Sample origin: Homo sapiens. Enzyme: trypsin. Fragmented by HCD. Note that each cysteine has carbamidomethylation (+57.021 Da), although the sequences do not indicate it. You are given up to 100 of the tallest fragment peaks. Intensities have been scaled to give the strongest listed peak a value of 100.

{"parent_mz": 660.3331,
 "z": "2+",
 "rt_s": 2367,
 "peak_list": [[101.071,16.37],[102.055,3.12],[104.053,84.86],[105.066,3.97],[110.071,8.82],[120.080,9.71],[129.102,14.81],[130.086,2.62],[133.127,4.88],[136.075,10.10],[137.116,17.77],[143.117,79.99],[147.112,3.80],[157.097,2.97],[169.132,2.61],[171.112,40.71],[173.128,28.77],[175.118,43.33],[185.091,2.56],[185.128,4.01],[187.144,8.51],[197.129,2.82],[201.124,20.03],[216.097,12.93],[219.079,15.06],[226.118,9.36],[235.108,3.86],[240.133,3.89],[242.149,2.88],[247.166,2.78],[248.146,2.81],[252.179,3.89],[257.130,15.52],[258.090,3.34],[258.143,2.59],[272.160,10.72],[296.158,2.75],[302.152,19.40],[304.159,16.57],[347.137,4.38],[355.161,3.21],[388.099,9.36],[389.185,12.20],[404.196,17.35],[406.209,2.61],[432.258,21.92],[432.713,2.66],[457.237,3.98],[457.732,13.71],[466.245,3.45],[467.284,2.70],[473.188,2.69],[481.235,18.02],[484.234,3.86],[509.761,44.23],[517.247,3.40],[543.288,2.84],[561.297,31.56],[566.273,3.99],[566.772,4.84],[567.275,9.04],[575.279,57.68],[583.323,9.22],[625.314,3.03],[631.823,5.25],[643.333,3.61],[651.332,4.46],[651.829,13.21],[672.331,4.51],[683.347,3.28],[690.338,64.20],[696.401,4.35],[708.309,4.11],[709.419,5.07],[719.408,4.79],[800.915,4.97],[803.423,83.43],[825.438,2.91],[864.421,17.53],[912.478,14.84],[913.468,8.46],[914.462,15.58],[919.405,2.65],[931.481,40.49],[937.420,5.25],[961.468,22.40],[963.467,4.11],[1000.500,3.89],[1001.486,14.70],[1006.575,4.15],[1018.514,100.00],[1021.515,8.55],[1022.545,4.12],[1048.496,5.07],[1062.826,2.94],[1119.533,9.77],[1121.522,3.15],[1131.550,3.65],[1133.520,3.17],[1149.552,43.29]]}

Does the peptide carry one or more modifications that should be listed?
Modifications to report: none.

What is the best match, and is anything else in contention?
GLMSQLEEKER (high, 99%)

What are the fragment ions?
immonium Q 101.071, immonium E 102.055, immonium M 104.053, a2 143.117, b2 171.112, y1 175.118, int(SQ) 216.097, int(MS) 219.079, int(EK-H2O) 240.133, int(QL) 242.149, int(EK) 258.143, b3 302.152, y2 304.159, int(MSQ) 347.137, b4 389.185, y3 432.258, y7-H2O(2+) 457.237, y7-NH3(2+) 457.732, y7(2+) 466.245, y8(2+) 509.761, b5 517.247, y4-H2O 543.288, y4 561.297, y9-H2O(2+) 566.273, y9-NH3(2+) 566.772, y9(2+) 575.279, y10(2+) 631.823, p-H2O(2+) 651.332, y5-H2O 672.331, y5 690.338, y6 803.423, y7-H2O 913.468, y7-NH3 914.462, y7 931.481, y8-H2O 1000.500, y8-NH3 1001.486, y8 1018.514, y9-H2O 1131.550, y9 1149.552

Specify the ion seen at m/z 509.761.
m/z 509.761 is labelled y8(2+), which refers to the last 8 residues (SQLEEKER), charge 2+.

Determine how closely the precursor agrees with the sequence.
Error -2.6 ppm vs. calculated m/z 660.3348.

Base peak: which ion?
The peak at m/z 1018.514 comes from y8, that is, the last 8 residues (SQLEEKER), charge 1+.